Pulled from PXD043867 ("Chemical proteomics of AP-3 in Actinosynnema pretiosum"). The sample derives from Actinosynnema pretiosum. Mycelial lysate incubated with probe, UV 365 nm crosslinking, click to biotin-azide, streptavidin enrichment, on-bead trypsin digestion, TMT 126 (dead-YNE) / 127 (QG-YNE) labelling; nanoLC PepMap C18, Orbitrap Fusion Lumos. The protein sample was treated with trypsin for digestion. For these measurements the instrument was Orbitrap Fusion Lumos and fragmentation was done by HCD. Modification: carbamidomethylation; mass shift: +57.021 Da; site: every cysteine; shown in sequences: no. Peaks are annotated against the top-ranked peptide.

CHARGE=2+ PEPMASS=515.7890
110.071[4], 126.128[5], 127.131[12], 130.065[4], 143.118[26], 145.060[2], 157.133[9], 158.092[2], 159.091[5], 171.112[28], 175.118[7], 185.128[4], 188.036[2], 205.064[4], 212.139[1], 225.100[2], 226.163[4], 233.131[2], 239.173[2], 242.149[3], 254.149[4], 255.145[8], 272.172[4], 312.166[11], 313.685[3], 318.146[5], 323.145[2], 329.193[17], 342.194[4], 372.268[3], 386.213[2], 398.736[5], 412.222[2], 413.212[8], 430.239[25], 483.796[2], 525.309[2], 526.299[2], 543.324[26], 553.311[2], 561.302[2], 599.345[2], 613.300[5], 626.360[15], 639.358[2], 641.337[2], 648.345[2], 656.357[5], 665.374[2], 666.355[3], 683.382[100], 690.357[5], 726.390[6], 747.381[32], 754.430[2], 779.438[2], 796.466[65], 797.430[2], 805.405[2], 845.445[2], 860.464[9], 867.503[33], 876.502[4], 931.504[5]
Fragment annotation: 175.118 -> y1 +R, 272.172 -> y2 +P, 329.193 -> y3 +G, 430.239 -> y4 +T, 543.324 -> y5 +L, 690.357 -> y6 +M(ox), 747.381 -> y7 +G, 860.464 -> y8 +L, 931.504 -> y9 +A, 171.112 -> b2 +VA, 158.092 -> y1-NH3, 255.145 -> y2-NH3, 312.166 -> y3-NH3, 413.212 -> y4-NH3, 525.309 -> y5-H2O, 526.299 -> y5-NH3, 626.360 -> y6-CH4SO, 683.382 -> y7-CH4SO, 796.466 -> y8-CH4SO, 867.503 -> y9-CH4SO, 143.118 -> a2, 242.149 -> int(ALG), 318.146 -> int(LGM(ox))
Match: VALGM(ox)LTGPR [near certain]
Elemental formula: C44H79N13O13S
Calculated monoisotopic mass: 1029.5641 Da
Bond coverage: 9 of 9
Taxon: Actinosynnema pretiosum
Precursor neutral mass: 1029.563 Da
Order not shown by the fragments: none